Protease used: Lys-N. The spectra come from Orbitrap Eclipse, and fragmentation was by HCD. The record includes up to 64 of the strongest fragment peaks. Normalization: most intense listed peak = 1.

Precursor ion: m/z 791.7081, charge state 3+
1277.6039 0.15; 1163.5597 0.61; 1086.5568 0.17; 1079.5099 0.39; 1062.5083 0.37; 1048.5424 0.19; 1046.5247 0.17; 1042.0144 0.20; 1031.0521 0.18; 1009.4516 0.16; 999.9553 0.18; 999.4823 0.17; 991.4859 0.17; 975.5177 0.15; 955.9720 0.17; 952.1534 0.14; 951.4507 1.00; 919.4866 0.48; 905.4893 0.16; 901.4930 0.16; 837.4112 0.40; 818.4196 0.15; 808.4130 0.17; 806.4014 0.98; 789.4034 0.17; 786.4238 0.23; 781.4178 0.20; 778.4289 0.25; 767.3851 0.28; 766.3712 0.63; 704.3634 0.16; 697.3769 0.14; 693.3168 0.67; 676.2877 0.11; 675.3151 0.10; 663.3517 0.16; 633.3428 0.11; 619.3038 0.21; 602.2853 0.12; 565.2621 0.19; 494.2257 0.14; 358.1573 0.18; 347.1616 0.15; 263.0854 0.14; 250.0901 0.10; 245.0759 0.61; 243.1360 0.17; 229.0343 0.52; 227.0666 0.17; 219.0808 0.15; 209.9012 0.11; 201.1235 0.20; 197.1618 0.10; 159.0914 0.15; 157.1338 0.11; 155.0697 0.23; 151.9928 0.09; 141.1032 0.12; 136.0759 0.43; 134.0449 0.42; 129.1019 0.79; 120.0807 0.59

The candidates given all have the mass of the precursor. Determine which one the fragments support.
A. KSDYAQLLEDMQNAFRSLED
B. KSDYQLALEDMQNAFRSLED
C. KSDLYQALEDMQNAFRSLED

A, i.e. KSDYAQLLEDMQNAFRSLED. b and y ions with a match: 17 for A, 14 for B and 13 for C.

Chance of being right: 99%
Peak identities: {"951.4507": "y8", "806.4014": "b7", "693.3168": "b6", "766.3712": "y6", "245.0759": "y2-H2O", "1163.5597": "b10", "120.0807": "F immonium", "919.4866": "b8", "136.0759": "Y immonium", "134.0449": "y1", "837.4112": "y7", "1079.5099": "y9", "619.3038": "y5", "201.1235": "int(SL)", "1048.5424": "b9", "565.2621": "b5", "358.1573": "y3-H2O", "999.4823": "b17^2", "955.9720": "b16^2", "243.1360": "int(LE)", "347.1616": "b6^2", "494.2257": "b4", "263.0854": "y2", "602.2853": "y5-NH3", "676.2877": "b6-NH3", "675.3151": "b6-H2O"}